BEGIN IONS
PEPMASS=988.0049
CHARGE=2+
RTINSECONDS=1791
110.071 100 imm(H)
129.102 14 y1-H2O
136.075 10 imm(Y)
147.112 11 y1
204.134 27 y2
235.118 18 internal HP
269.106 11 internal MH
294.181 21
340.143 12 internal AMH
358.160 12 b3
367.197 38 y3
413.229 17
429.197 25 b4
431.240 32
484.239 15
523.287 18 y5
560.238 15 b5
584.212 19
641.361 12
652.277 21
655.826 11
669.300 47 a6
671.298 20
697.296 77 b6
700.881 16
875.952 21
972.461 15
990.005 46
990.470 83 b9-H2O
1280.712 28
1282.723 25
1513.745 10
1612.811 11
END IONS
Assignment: LDEAMHPLTLMTVGVYGK
Posterior probability: 90%
Other contenders: none close
Mods: none
Cleavages seen: 8 of 17
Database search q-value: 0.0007
Precursor neutral mass: 1973.995 Da
Stretches of unproven order: L1-E3, P7-V13, G14-V15

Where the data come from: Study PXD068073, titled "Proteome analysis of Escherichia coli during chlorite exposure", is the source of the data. The sample is from Escherichia coli. The digest was prepared with trypsin. Measured on Orbitrap Astral.